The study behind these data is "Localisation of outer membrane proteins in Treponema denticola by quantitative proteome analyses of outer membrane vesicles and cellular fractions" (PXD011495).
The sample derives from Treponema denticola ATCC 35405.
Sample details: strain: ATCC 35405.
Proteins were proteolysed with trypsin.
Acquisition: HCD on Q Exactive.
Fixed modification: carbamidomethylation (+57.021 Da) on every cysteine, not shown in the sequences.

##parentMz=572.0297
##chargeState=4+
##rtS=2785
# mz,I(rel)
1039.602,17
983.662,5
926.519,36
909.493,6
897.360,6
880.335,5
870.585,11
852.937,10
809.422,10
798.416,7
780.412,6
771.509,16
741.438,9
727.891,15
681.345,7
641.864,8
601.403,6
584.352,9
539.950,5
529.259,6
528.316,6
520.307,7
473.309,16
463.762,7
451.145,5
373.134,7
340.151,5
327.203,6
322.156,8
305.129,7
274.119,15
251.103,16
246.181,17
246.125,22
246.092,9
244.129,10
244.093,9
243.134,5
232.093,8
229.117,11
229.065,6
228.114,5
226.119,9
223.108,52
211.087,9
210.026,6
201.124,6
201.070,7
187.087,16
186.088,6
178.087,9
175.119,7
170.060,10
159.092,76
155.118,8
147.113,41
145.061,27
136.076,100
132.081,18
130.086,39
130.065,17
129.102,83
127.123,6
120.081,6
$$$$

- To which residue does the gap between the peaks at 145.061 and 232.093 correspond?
  The difference is 87.032, which corresponds to serine (S), residue mass 87.032.

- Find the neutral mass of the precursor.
  With 1.00728 as the proton mass, (m/z − 1.00728) × 4 = 2284.090 Da.

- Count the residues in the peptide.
  It contains 21 residues.

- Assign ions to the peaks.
  147.113 y1 +K
246.181 y2 +V
528.316 y5 +PNA
741.438 y7 +GR
926.519 y9 +GQ
463.762 y9^2
1039.602 y10 +I
520.307 y10^2
584.352 y11^2 +K
641.864 y12^2 +D
727.891 y14^2 +GD
809.422 y15^2 +Y
539.950 y15^3
852.937 y16^2 +S
145.061 b2 +SG
232.093 b3 +S
129.102 y1-18
130.086 y1-17
909.493 y9-17
186.088 int GQ
223.108 int YS-28
244.129 int DK
246.125 int SW-28
251.103 int YS
274.119 int SW
451.145 int YGDD
136.076 Y immonium
159.092 W immonium

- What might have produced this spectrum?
  SGSWYSYGDDKIGQGRPNAVK (prob. 99%)

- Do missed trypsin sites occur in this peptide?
  1 in total, after K11.